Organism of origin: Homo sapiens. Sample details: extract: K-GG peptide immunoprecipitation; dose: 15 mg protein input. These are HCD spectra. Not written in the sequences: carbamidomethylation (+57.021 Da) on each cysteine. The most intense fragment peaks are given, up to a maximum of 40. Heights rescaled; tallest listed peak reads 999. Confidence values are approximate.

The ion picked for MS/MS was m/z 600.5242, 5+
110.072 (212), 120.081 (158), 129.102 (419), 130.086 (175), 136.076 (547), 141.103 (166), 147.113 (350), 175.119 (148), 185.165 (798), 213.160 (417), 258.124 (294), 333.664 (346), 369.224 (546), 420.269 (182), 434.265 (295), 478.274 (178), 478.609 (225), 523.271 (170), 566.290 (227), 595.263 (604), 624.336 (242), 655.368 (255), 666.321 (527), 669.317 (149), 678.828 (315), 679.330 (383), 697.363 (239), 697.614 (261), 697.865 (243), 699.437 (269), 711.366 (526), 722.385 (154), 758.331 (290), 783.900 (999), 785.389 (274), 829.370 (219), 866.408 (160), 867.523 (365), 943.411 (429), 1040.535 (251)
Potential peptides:
* IVVHLHPAPPNKEPGPFQSSKN[+0.9840]SYIKL: doubtful
* IVVHLHPAPPNKEPGPFQ[+0.9840]SSKNSYIKL: doubtful
Neutral mass: 2997.585 Da
Fragment ions under the best match: 110.072: imm. H | 120.081: imm. F | 136.076: imm. Y | 185.165: a2 | 213.160: b2 | 434.265: b8^2+ | 478.274: b13^3+ | 478.609: b13^3+ iso1 | 566.290: internal PPNKE | 697.865: y12-H2O^2+ | 699.437: b6 | 711.366: y19^3+ | 783.900: y14^2+ | 867.523: b8